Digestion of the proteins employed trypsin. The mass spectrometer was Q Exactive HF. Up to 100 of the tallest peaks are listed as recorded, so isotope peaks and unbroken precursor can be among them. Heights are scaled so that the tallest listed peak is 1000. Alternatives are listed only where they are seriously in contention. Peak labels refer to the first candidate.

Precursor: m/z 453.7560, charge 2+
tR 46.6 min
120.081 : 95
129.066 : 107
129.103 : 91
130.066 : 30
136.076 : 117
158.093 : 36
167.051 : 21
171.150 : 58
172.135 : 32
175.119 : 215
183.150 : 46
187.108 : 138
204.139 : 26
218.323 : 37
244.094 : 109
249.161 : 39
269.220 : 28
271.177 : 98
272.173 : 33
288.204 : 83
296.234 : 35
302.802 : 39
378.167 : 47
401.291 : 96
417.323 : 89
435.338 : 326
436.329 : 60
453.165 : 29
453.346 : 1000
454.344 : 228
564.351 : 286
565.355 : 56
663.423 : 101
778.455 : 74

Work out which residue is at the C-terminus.
Arginine, written R.

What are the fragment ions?
175.119 = y1+ +R, 288.204 = y2+ +L, 401.291 = y3+ +L, 564.351 = y4+ +Y, 663.423 = y5+ +V, 778.455 = y6+ +D, 129.066 = b2+ +GA, 244.094 = b3+ +D, 158.093 = y1-NH3+, 271.177 = y2-NH3+, 378.167 = int(DVY), 136.076 = imm Y, 565.355 = y4+ isotope

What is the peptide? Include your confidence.
GADVYLLR (99%)

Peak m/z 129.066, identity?
Peak m/z 129.066 -> b2+: the first 2 residues (GA), charge 1+.